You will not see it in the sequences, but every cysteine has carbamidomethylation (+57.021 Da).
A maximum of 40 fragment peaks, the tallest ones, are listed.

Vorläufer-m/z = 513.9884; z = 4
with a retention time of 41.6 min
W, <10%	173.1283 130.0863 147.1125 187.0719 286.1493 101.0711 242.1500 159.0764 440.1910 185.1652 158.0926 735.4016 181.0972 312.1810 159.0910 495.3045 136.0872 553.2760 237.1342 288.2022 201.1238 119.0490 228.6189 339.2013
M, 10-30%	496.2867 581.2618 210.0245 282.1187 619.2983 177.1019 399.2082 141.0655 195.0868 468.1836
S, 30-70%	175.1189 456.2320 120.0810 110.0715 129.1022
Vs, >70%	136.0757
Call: ADSGHLPDVHGFNSYGSHR
Match confidence: 90%
Modifications: none
Formula: C88H125N29O29
Calculated mass: 2051.9198 Da
Precursor mass error: +2.3 ppm
Intensity explained: 70%
Backbone bonds with an ion: 8 of 18
Protein match: Plakophilin-3 (PKP3, Q9Y446)
Order not fixed by the main ion series: A1-D2, S3-H5, P7-S14
Labelled peaks: 136.0757 -> immonium Y; 175.1189 -> y1+; 456.2320 -> y4+; 120.0810 -> immonium F; 110.0715 -> immonium H; 581.2618 -> b6+; 282.1187 -> SGH internal; 619.2983 -> y5+; 399.2082 -> y3+; 195.0868 -> GH internal; 468.1836 -> b5+; 187.0719 -> b2+; 159.0764 -> a2+; 440.1910 -> a5+; 158.0926 -> y1-NH3+; 312.1810 -> y2+; 553.2760 -> a6+; 237.1342 -> VH internal; 228.6189 -> y4++

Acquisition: The sample analysed here came from Homo sapiens. Sample details: material: colon tissue; method: LC-MS/MS, Q Exactive HF. The experiment used HCD for fragmentation.